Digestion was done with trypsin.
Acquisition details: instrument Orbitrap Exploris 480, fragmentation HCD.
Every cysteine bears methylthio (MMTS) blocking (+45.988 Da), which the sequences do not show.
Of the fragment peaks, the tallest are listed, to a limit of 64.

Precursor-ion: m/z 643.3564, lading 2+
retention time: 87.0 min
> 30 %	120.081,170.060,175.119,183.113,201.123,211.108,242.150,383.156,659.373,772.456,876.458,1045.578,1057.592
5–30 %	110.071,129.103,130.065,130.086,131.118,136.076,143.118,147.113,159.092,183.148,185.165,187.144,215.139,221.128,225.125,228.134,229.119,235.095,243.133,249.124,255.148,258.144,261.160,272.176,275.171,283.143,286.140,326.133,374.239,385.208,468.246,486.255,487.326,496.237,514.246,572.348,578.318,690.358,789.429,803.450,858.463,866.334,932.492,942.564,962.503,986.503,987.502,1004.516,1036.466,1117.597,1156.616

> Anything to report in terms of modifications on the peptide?
The answer is no.

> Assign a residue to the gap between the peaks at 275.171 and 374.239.
The gap is 99.068, which matches valine (V), residue mass 99.068.

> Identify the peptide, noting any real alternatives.
EVDGLIGDLVQK, 0.99

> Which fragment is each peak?
147.113 is y1 | 275.171 is y2 | 374.239 is y3 | 487.326 is y4 | 659.373 is y6 | 772.456 is y7 | 942.564 is y9 | 1057.592 is y10 | 229.119 is b2 | 514.246 is b5 | 129.103 is y1-H2O | 130.086 is y1-NH3 | 258.144 is y2-NH3 | 211.108 is b2-H2O | 326.133 is b3-H2O | 383.156 is b4-H2O | 496.237 is b5-H2O | 201.123 is a2 | 486.255 is a5 | 286.140 is internal-DGL | 385.208 is internal-VDGL

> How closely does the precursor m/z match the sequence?
m/z calculated: 643.3535. Resulting error: +4.4 ppm.